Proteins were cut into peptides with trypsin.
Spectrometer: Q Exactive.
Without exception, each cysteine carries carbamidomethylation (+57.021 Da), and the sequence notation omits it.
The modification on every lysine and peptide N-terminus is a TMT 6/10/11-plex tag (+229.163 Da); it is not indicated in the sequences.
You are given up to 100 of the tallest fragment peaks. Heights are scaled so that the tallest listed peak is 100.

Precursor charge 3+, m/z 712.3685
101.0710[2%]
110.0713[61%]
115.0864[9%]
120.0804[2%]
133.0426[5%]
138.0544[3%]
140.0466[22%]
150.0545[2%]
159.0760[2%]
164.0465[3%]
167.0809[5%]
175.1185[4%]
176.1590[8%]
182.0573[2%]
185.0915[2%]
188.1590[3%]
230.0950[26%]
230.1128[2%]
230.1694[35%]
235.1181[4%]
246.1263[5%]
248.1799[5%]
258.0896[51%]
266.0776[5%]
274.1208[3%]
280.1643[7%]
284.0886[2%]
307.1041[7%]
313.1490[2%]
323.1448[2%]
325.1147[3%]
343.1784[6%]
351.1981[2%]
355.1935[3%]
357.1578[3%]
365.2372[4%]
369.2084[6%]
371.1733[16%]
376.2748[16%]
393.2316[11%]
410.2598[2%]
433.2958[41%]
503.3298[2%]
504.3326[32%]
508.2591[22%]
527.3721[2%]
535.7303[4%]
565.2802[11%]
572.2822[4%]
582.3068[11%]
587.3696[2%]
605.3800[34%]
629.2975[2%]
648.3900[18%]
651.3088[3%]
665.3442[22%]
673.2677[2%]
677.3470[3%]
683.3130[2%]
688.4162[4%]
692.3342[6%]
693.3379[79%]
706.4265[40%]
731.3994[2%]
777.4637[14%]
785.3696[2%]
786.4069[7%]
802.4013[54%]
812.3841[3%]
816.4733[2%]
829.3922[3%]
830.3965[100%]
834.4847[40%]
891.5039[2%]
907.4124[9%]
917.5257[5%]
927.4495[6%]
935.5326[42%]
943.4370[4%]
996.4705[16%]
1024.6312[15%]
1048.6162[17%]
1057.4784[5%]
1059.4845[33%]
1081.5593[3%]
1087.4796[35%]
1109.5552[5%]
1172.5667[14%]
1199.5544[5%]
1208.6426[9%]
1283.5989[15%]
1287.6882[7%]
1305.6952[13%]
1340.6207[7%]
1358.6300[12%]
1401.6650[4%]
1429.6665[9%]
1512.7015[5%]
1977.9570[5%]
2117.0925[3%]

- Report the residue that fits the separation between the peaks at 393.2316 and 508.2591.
  Taking the difference yields 115.0275, in agreement with aspartate (D), residue mass 115.0269.

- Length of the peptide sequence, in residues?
  16 residues long.

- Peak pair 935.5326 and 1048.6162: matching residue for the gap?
  The interval measures 113.0836 and matches leucine or isoleucine (L/I), residue mass 113.0841.

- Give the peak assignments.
  376.2748 y1
433.2958 y2
504.3326 y3
605.3800 y4
706.4265 y5
777.4637 y6
834.4847 y7
935.5326 y8
1048.6162 y9
1208.6426 y10
1305.6952 y11
393.2316 b1
508.2591 b2
565.2802 b3
693.3379 b4
830.3965 b5
927.4495 b6
1087.4796 b7
651.3088 b9(2+)
1358.6300 b10
1429.6665 b11
587.3696 y4-18
688.4162 y5-18
816.4733 y7-18
917.5257 y8-18
1287.6882 y11-18
812.3841 b5-18
535.7303 b7-17(2+)
1283.5989 b9-18
1340.6207 b10-18
1512.7015 b12-18
365.2372 a1
665.3442 a4
802.4013 a5
1059.4845 a7
1401.6650 a11
159.0760 int TG
230.0950 int PC-28
230.1128 int TGA
235.1181 int HP
246.1263 int CL-28
258.0896 int PC
274.1208 int CL
323.1448 int GQH
371.1733 int PCL
101.0710 Q immonium
110.0713 H immonium
133.0426 C(cam) immonium
230.1694 whole tag

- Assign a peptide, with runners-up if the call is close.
  YDGQHPCLTGATTAGK, probability 99%